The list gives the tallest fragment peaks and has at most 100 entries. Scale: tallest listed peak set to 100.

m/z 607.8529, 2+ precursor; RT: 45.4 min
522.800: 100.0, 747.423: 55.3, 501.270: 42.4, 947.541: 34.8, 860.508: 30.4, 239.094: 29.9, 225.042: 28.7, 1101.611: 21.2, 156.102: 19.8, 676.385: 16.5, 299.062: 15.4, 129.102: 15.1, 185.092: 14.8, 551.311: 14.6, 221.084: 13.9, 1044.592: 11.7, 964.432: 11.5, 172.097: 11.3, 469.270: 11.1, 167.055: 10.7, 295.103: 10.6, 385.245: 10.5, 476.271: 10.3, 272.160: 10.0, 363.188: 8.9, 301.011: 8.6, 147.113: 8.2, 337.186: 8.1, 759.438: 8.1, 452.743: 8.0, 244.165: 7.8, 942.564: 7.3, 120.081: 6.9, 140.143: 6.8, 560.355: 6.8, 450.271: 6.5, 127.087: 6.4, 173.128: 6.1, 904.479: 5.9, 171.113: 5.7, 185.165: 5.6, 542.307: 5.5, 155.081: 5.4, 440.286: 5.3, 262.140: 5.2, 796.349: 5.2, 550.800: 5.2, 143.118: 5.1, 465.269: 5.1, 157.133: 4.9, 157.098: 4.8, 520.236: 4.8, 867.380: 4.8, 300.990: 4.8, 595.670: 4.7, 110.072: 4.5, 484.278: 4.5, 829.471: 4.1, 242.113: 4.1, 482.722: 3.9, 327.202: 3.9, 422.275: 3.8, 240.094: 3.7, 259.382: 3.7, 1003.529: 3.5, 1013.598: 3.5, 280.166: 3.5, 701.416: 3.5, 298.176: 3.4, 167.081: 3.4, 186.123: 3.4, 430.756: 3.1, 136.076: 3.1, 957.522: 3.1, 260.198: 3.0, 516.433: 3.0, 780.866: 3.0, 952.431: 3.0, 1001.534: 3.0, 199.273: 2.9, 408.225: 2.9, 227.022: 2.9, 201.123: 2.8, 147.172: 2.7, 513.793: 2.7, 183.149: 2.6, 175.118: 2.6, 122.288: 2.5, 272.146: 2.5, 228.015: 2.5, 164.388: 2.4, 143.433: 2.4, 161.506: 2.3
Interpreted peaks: 522.80: y9^2 | 747.42: y6 | 947.54: y8 | 860.51: y7 | 1101.61: y10 | 676.39: y5 | 129.10: y1-H2O | 185.09: int(PS) | 551.31: y10^2 | 1044.59: y9 | 385.25: int(IAK[Lactyl]) | 476.27: y4 | 272.16: int(AK[Lactyl]) | 363.19: y3 | 147.11: y1 | 337.19: b4-H2O | 244.17: int(AK[Lactyl]-CO) | 450.27: b5-H2O | 127.09: int(GP-CO) | 173.13: int(SI-CO) | 171.11: b2 | 542.31: y10-H2O^2 | 155.08: int(GP) | 262.14: y2 | 143.12: a2 | 465.27: y8-H2O^2 | 157.10: int(PS-CO) | 242.11: int(GPS) | 280.17: int(PSI-H2O) | 298.18: int(PSI) | 167.08: int(PS-H2O) | 430.76: y7^2 | 201.12: int(SI) | 513.79: y9-H2O^2
Best match: LGPSIAK[Lactyl]LTDK 0.90
Elemental formula: C54H95N13O18
Mass error: -0.5 ppm
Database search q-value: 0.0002
Neutral mass: 1213.691 Da
Residues whose order the peaks leave open: none

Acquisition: The biological source of the sample is Frankliniella sp. BIOUG14947-G11. Whole thrips ground in liquid nitrogen, urea lysis, TCA precipitation, trypsin digestion, anti-L-lactyllysine antibody immunoaffinity enrichment; nanoLC reversed-phase C18, 60 min gradient, Orbitrap data-dependent MS/MS (HCD). Conditions of this sample: material: whole insect; extract: anti-lactyllysine immunoaffinity enrichment. Digestion was done with trypsin. Instrument: Q Exactive HF (fragmentation by HCD).